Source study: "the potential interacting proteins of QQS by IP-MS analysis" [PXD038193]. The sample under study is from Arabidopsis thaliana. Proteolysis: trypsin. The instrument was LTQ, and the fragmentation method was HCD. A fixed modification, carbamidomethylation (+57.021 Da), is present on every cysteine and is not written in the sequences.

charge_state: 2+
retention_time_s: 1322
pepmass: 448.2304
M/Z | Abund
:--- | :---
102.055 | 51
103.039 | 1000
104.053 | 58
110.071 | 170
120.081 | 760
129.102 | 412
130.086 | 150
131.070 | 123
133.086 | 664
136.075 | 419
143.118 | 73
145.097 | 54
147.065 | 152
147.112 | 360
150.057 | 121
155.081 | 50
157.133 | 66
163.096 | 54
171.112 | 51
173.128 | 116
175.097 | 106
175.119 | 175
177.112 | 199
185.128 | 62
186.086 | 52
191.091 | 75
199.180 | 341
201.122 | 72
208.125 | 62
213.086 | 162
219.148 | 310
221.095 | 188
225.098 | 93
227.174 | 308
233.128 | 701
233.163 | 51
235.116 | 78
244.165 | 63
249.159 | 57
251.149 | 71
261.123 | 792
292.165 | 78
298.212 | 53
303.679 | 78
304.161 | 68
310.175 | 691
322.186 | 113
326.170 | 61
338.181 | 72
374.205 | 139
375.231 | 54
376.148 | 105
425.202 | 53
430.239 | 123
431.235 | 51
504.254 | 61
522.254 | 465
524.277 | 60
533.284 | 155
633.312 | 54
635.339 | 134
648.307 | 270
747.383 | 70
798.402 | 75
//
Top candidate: PYIPDYK
Conf.: 0.99
Other possibilities: none in contention
Elemental formula: C44H62N8O12 | Calculated mass: 894.4487 Da | Error: -2.8 ppm | Matched intensity: 39% | Observed mass: 894.446 Da | Order not shown by the fragments: none
Annotated peaks:
129.102 y(1)-H2O
130.086 y(1)-NH3
136.075 immonium Y
147.112 y(1)
233.128 a(2)
261.123 b(2)
292.165 y(2)-H2O
310.175 y(2)
326.170 internal IPD
374.205 b(3)
376.148 internal PDY
425.202 y(3)
522.254 y(4)
635.339 y(5)
798.402 y(6)